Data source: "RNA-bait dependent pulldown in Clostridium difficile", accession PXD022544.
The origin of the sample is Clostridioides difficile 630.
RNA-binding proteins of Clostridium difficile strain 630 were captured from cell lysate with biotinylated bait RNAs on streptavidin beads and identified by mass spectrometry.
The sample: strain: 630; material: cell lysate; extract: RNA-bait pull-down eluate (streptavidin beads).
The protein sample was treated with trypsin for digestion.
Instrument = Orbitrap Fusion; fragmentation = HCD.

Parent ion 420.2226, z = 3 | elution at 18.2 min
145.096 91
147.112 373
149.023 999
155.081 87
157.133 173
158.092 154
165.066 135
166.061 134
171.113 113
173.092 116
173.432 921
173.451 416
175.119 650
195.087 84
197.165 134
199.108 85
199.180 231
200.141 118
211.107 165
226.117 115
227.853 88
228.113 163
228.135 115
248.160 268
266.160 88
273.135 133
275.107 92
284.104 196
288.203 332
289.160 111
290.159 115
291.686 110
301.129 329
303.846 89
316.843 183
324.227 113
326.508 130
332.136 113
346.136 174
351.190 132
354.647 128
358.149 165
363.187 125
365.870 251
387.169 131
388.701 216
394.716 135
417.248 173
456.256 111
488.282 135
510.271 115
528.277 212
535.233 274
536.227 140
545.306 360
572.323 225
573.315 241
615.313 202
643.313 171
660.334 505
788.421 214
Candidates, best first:
1) YHGLKDQELR: very high
Modifications: none
Molecular formula: C55H87N17O17
Calculated mass: 1257.6466 Da
Error: -0.5 ppm
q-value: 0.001
Observed mass: 1257.646 Da
Residues whose order the peaks leave open: none
Ions assigned:
mz,ion
158.092,y1-NH3
175.119,y1
273.135,a2
288.203,y2
301.129,b2
358.149,b3
365.870,y9+++
394.716,y6++
417.248,y3
528.277,y4-NH3
545.306,y4
643.313,y5-NH3
660.334,y5
788.421,y6